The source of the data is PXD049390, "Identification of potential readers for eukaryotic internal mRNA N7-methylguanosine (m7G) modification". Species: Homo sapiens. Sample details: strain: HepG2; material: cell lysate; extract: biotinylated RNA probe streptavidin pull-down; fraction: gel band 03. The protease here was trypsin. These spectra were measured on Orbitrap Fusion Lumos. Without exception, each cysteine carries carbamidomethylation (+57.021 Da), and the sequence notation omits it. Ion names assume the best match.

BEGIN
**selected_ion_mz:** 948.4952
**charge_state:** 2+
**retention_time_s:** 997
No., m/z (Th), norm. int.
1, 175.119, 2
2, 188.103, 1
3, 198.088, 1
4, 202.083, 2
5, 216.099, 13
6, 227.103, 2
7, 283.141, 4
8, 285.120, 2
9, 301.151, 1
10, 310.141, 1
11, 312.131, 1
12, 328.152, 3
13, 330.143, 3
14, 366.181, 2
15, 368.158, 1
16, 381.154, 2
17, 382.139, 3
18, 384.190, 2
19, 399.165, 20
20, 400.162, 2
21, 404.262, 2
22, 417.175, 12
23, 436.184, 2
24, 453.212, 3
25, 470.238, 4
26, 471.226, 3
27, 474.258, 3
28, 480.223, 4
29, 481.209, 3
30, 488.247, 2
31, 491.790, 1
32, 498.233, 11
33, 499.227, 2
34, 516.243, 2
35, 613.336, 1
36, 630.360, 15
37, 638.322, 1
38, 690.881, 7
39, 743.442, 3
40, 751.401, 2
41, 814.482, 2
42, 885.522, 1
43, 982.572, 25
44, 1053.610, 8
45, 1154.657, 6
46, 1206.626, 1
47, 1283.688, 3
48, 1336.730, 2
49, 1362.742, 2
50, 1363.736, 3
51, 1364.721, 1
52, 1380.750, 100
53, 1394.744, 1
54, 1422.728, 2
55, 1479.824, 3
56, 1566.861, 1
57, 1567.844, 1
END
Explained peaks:
* 175.12 = y1
* 188.10 = a2
* 198.09 = b2-18
* 202.08 = internal NS
* 216.10 = b2
* 227.10 = internal PE
* 283.14 = internal NSV-18
* 301.15 = internal NSV
* 310.14 = internal PET-18
* 312.13 = b3-18
* 328.15 = internal PET
* 330.14 = b3
* 399.17 = b4-18
* 404.26 = y3
* 417.18 = b4
* 488.25 = a5
* 491.79 = y9(2+)
* 498.23 = b5-18
* 516.24 = b5
* 613.34 = y5-17
* 630.36 = y5
* 690.88 = y13(2+)
* 743.44 = y6
* 814.48 = y7
* 885.52 = y8
* 982.57 = y9
* 1053.61 = y10
* 1154.66 = y11
* 1362.74 = y13-18
* 1363.74 = y13-17
* 1380.75 = y13
* 1479.82 = y14
* 1566.86 = y15
Candidates, best first:
1. NTNSVPETAPAAIPETKR, 99%
Chemical formula: C80H134N24O29
Mass error: +0.5 ppm
Bonds covered: 13 of 17
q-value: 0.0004
Protein's organism: Homo sapiens
Order taken from the database: N1-T2, P6-E7, P14-E15, T16-K17